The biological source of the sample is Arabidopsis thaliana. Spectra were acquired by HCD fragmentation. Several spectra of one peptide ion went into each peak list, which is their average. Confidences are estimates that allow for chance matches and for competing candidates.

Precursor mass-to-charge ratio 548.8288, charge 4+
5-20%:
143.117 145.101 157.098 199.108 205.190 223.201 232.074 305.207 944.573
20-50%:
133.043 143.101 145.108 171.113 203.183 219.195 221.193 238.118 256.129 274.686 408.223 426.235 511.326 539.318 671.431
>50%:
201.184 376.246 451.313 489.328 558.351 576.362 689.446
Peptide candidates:
* [iTRAQ8plex]-ALSLPTGLGIVC[Carbamidomethyl]ASPK[iTRAQ8plex]	0.90
Modifications: an iTRAQ 8-plex tag on the N-terminus, carbamidomethylation on C12 and an iTRAQ 8-plex tag on K16
Share of listed intensity explained: 72%
Backbone bonds with an ion: 6 of 15
Source protein: Serine--glyoxylate aminotransferase (AGT1, Q56YA5)
Protein positions: 202-217
Organism: Arabidopsis thaliana
Fragment ions: 133.04: Imm-C(cam); 143.12: GL-CO internal; 171.11: GL internal; 199.11: PT internal; 232.07: C[Carbamidomethyl]A internal; 238.12: PTG-H2O internal; 256.13: PTG internal; 274.69: y2^2+; 305.21: intact tag; 376.25: b1; 426.24: PTGLG internal; 451.31: y1; 489.33: b2; 539.32: PTGLGI internal; 558.35: b3-H2O; 576.36: b3; 671.43: b4-H2O; 689.45: b4